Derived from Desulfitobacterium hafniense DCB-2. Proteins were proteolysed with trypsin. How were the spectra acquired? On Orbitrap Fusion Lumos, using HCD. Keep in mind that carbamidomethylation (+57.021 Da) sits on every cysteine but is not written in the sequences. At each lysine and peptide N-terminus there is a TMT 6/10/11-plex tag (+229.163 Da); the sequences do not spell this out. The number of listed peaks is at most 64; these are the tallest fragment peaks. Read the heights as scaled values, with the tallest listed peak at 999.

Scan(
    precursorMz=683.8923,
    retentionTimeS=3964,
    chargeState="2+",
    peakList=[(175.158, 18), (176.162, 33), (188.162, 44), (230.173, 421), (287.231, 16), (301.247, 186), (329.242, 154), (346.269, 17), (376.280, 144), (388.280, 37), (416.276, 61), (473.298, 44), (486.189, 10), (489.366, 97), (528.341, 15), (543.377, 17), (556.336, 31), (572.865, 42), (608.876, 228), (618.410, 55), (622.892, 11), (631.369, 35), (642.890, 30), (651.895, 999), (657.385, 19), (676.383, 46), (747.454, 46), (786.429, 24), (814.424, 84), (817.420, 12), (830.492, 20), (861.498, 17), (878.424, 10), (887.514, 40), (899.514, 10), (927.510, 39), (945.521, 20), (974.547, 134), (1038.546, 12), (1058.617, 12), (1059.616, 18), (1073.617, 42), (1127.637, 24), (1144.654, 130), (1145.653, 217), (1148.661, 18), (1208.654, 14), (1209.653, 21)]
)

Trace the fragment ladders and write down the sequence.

At charge 2+, a precursor m/z of 683.8923 gives a neutral mass of 1365.770 Da.

y ions read from the C-terminal end; the starting point is water plus a proton (19.018):
y1 376.280: +357.262 = K(+229.16)
y2 489.366: +113.086 = L/I
y3 618.410: +129.044 = E
y4 747.454: +129.044 = E
y? 1038.546: +291.092 = a gap, left open
Difference between MH+ and the last y ion: 328.23 = V with the terminal +229.16

The b ladder begins at 1.007 (a proton) and is read from the N-terminus:
b1 329.242: +328.235 = V with the terminal +229.16
b2 416.276: +87.034 = S
b3 473.298: +57.022 = G
b? 878.424: +405.126 = a gap, left open
From the final b ion to the full peptide (MH+, water subtracted): 470.34 = possibly K(+229.16) + L/I (order not shown)

Joining the ladders at b 473.298 and y 747.454: 147.03 = M(+15.99)

The peptide that matches is VSGM(+15.99)EELK, with a calculated mass of 1365.758 Da. Note that the steps do not separate L from I.

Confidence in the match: confident
Labelled peaks: 376.280 [y1 +K], 489.366 [y2 +L], 618.410 [y3 +E], 747.454 [y4 +E], 1038.546 [y7 +SGM(+15.99)], 329.242 [b1 +V], 416.276 [b2 +S], 473.298 [b3 +G], 878.424 [b6 +M(+15.99)EE], 830.492 [y5-CH4SO], 887.514 [y6-CH4SO], 974.547 [y7-CH4SO], 556.336 [b4-CH4SO], 814.424 [b6-CH4SO], 927.510 [b7-CH4SO], 301.247 [a1], 388.280 [a2], 651.895 [prec-CH4SO(2+)], 230.173 [intact tag]